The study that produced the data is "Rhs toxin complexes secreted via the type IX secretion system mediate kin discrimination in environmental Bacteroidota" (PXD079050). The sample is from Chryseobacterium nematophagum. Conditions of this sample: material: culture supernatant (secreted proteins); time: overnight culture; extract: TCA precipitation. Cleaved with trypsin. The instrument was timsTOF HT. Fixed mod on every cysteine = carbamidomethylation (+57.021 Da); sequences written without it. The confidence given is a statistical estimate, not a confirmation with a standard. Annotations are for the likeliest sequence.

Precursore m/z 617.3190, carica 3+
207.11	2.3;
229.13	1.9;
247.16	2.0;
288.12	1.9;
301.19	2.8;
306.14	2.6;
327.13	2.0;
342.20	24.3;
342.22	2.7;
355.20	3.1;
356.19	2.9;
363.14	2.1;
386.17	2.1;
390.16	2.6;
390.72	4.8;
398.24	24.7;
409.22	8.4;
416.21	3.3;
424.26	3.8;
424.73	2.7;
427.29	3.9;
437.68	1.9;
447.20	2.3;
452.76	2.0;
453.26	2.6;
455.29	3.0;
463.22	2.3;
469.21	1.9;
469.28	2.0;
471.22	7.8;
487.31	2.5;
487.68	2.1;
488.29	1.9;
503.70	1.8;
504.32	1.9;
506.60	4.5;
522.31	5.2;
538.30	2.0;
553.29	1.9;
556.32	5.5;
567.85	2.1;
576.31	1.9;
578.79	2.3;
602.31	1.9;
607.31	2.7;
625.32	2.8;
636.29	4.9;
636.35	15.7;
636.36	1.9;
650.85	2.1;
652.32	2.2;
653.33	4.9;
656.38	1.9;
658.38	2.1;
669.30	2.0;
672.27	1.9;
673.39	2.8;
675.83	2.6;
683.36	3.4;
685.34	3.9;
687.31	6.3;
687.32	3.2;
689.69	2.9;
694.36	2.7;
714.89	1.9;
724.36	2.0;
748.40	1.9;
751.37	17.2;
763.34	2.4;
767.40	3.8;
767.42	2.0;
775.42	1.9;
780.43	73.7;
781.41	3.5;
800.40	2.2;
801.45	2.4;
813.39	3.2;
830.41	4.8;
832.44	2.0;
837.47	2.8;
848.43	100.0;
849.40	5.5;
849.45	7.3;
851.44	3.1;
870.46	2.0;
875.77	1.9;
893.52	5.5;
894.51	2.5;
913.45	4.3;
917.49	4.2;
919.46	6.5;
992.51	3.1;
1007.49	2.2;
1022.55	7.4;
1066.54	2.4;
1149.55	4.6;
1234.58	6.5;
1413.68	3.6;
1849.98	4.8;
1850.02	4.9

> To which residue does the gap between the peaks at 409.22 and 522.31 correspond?
The observed gap, 113.09, agrees with the residue mass of leucine or isoleucine (L/I), 113.08.

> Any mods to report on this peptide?
None to report.

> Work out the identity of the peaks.
y3 = 409.22; y4 = 522.31; y5 = 636.35; y6 = 751.37; y7 = 848.43; y8 = 919.46; y9 = 1066.54; b4 = 471.22; y2-NH3 = 229.13; int(SFA) = 306.14; int(PDN) = 327.13; int(LNQ) = 356.19; int(LNQI) = 469.28

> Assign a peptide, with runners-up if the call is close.
DLNQILSFAPDNIYAR (secure, 98%)

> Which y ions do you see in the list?
y3, y4, y5, y6, y7, y8 and y9.